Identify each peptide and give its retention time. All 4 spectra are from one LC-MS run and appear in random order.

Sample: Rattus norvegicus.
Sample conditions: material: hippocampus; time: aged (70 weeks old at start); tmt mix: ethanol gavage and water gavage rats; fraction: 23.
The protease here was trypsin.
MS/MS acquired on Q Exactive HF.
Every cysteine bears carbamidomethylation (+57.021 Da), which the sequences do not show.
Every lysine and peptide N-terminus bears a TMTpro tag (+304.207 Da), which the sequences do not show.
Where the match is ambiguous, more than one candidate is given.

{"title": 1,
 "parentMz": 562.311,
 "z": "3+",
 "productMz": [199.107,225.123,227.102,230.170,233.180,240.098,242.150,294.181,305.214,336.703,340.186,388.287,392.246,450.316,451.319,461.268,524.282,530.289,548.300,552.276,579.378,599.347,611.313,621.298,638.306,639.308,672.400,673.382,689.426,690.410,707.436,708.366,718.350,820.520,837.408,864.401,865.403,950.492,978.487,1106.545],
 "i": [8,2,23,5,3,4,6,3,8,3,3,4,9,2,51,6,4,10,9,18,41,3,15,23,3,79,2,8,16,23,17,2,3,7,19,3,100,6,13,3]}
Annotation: y1 451.319 | y2 579.378 | y3 707.436 | y4 820.520 | b1 392.246 | b2 552.276 | b3 639.308 | b5 865.403 | b6 978.487 | b7 1106.545 | y3-H2O 689.426 | y3-NH3 690.410 | b3-H2O 621.298 | b4-H2O 718.350 | a2 524.282 | a3 611.313 | a5 837.408 | a6 950.492 | internal PE-CO 199.107 | internal PE 227.102 | internal LQ 242.150 | internal PEL 340.186 | intact tag 305.214
Best hit: SCSPELQQK
Confidence in the match: high
Retention time: 36.7 min

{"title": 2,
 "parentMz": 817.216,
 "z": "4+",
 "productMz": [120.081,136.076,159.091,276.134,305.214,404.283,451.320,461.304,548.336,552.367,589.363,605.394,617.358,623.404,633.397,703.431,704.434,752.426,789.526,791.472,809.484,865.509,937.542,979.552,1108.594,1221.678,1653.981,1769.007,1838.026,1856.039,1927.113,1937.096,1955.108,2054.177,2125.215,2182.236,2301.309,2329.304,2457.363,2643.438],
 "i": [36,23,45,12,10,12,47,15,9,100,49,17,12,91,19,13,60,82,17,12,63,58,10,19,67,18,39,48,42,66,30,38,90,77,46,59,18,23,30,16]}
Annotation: y1 451.320 | y2 552.367 | y3 623.404 | y4 809.484 | y5 937.542 | b2 461.304 | b3 589.363 | b4 752.426 | b5 865.509 | b6 979.552 | b7 1108.594 | b8 1221.678 | b9 1653.981 | b10 1769.007 | b11 1856.039 | b12 1955.108 | b13 2054.177 | b14 2125.215 | b15 2182.236 | b16 2329.304 | b17 2457.363 | b18 2643.438 | y3-H2O 605.394 | y4-H2O 791.472 | b11-H2O 1838.026 | b12-H2O 1937.096 | a12 1927.113 | a16 2301.309 | internal FQ 276.134 | internal KD 548.336 | imm. F 120.081 | imm. Y 136.076 | imm. W 159.091 | intact tag 305.214
Best hit: GVQYLNEIKDSVVAGFQWATK
Confidence in the match: high
Retention time: 100.6 min

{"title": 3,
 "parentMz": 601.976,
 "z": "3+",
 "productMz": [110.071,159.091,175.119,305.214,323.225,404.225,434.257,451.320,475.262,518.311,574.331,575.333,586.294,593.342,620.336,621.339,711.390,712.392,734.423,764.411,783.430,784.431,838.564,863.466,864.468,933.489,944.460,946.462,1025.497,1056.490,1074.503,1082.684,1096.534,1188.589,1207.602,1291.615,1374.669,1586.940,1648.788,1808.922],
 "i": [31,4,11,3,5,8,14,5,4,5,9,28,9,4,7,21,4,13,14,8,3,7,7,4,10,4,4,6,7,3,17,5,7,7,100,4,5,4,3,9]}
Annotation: y1 175.119 | y4 404.225 | y6 574.331 | y7 711.390 | b1 434.257 | b2 620.336 | y8-H2O 764.411 | imm. H 110.071 | imm. W 159.091 | intact tag 305.214
Best hit: EWIECAHGIGATR
Confidence in the match: high
Retention time: 49.4 min

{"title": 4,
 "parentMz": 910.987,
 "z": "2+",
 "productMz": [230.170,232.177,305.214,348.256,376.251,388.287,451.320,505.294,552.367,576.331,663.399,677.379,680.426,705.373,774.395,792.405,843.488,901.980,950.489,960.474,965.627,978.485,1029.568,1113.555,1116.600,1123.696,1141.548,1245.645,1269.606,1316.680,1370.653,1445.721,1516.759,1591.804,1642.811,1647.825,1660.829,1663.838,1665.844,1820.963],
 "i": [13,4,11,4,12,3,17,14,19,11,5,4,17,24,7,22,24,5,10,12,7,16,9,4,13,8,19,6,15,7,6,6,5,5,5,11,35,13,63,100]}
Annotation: y1 451.320 | y2 552.367 | y3 680.426 | y4 843.488 | y5 1029.568 | y6 1116.600 | y7 1245.645 | y8 1316.680 | y9 1445.721 | b1 376.251 | b2 505.294 | b3 576.331 | b4 705.373 | b5 792.405 | b6 978.485 | b7 1141.548 | b8 1269.606 | b9 1370.653 | y3-NH3 663.399 | b5-H2O 774.395 | b6-H2O 960.474 | a1 348.256 | a4 677.379 | a6 950.489 | a7 1113.555 | prec-H2O^2 901.980 | prec 1820.963 | intact tag 305.214
Best hit: AEAESWYQTK
Confidence in the match: high
Retention time: 54.7 min